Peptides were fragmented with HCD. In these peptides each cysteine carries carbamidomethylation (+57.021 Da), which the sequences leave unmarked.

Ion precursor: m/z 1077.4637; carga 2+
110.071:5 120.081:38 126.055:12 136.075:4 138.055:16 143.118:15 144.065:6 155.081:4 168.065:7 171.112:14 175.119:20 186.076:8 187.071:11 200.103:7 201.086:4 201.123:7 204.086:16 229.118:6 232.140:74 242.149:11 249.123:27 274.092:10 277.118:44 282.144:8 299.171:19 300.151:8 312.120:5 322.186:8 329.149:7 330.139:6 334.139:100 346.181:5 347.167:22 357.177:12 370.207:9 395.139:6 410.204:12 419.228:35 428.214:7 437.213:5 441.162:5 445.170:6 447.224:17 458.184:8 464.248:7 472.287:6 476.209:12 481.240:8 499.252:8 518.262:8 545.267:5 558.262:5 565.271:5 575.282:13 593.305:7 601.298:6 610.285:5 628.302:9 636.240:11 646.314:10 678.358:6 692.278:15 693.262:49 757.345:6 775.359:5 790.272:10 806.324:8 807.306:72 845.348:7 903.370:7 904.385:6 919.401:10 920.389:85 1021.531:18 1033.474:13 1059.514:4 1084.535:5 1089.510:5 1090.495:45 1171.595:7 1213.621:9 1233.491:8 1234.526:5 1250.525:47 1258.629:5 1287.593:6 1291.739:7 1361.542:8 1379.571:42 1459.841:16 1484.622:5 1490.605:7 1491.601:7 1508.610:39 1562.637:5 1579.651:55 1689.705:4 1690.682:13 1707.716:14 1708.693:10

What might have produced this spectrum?
FEGLQAEECGILNGCEN(deam)GR (confidence 99%)

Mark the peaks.
120.081 = immonium F | 143.118 = int(GL-CO) | 171.112 = int(GL) | 175.119 = y(1) | 187.071 = int(EG) | 200.103 = int(QA) | 201.086 = int(AE) | 232.140 = y(2) | 242.149 = int(LQ) | 249.123 = a(2) | 277.118 = b(2) | 299.171 = int(GLQ) | 330.139 = y(3)-NH3 | 334.139 = b(3) | 347.167 = y(3) | 370.207 = int(GLQA) | 419.228 = a(4) | 428.214 = int(EGLQ) | 447.224 = b(4) | 458.184 = int(QAEE) | 476.209 = y(4) | 575.282 = b(5) | 628.302 = b(6)-H2O | 636.240 = y(5) | 646.314 = b(6) | 693.262 = y(6) | 757.345 = b(7)-H2O | 775.359 = b(7) | 790.272 = y(7)-NH3 | 807.306 = y(7) | 845.348 = y(15)-H2O^2 | 903.370 = y(8)-NH3 | 920.389 = y(8) | 1033.474 = y(9) | 1090.495 = y(10) | 1233.491 = y(11)-NH3 | 1250.525 = y(11) | 1379.571 = y(12) | 1490.605 = y(13)-H2O | 1491.601 = y(13)-H2O+i | 1508.610 = y(13) | 1579.651 = y(14) | 1689.705 = y(15)-H2O | 1690.682 = y(15)-NH3 | 1707.716 = y(15)

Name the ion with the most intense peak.
m/z: 334.139 | Ion: b(3) | Description: the first 3 residues (FEG), charge 1+

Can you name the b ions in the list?
b2, b3, b4, b5, b6 and b7.

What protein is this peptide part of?
Latent-transforming growth factor beta-binding protein 2 (LTBP2, Q14767), residues 1729 to 1747.

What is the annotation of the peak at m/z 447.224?
That's b(4) at m/z 447.224, in other words the first 4 residues (FEGL), charge 1+.